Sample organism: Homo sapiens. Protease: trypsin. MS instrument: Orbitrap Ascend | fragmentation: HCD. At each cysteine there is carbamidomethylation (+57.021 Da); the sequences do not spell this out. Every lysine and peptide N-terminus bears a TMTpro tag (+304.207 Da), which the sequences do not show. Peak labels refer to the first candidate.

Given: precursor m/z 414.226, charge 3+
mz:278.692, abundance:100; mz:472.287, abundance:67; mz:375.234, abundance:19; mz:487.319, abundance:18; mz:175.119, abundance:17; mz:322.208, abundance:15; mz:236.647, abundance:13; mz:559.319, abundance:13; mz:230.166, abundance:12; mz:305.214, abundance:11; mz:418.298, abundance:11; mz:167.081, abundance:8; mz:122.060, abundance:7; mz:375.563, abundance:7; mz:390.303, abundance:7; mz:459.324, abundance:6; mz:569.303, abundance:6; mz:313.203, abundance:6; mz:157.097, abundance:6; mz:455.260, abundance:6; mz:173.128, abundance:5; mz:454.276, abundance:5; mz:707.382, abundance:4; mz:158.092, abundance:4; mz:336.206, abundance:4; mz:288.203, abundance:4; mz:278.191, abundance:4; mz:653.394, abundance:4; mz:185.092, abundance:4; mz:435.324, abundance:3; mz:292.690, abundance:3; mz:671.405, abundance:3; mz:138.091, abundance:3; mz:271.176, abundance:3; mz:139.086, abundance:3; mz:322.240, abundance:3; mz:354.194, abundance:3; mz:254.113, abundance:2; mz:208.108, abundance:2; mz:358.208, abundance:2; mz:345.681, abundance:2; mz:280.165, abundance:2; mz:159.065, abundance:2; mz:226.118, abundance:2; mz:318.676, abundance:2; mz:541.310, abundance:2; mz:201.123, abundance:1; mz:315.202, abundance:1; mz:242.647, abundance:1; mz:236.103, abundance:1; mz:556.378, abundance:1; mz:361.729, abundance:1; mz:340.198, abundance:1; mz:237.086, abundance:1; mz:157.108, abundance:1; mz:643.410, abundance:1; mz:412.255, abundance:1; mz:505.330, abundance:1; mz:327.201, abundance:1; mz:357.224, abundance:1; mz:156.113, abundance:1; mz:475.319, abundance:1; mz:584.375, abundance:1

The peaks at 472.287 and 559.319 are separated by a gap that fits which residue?
Gap of 87.032 observed, consistent with residue mass 87.032 for serine (S).

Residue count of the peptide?
8 amino acid residues.

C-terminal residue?
R = arginine.

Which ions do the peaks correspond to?
y4	472.287
y3	375.234
b2-H3PO4	487.319
y1	175.119
y4++	236.647
y5	559.319
whole tag	305.214
b1	418.298
internal-PS-H2O	167.081
a1	390.303
internal-PS-CO	157.097
y4-NH3	455.260
internal-SL-CO	173.128
y4-H2O	454.276
y1-NH3	158.092
y2	288.203
internal-PS	185.092
b4-H3PO4	671.405
y2-NH3	271.176
y3-NH3	358.208
y5++	280.165
y5-H2O	541.310
internal-SL	201.123
y1-H2O	157.108
y3-H2O	357.224
b3-H3PO4	584.375

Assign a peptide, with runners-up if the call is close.
LS[Phospho]PSPSLR, probability 0.95